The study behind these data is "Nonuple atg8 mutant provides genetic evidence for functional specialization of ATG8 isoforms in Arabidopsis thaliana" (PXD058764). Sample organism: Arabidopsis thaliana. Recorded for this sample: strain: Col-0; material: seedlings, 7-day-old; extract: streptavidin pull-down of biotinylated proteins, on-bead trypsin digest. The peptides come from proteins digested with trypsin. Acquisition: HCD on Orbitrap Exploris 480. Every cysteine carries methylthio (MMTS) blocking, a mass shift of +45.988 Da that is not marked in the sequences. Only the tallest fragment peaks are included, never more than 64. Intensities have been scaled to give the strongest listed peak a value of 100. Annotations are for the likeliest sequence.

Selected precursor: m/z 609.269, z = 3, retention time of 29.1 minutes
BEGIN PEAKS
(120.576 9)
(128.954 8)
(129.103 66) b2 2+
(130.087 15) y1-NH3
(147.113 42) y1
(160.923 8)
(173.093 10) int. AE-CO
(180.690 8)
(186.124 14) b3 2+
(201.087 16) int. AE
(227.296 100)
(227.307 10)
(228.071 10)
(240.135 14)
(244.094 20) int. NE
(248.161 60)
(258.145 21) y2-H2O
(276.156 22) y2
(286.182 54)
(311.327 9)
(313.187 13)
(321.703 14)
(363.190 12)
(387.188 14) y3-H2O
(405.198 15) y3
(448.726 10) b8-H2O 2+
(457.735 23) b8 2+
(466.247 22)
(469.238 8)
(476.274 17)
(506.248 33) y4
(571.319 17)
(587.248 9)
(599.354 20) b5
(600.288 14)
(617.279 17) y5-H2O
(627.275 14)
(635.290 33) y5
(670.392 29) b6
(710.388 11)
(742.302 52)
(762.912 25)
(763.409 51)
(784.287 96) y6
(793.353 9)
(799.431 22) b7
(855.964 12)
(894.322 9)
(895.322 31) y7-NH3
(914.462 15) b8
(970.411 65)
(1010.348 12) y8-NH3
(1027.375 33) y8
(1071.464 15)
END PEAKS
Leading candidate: KKNEVAEDQCETEEK (confidence 0.99)
Calculated monoisotopic mass: 1824.7870 Da; Intensity explained: 48%; Cleavages seen: 12 of 14; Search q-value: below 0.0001; Order taken from the database: E4-V5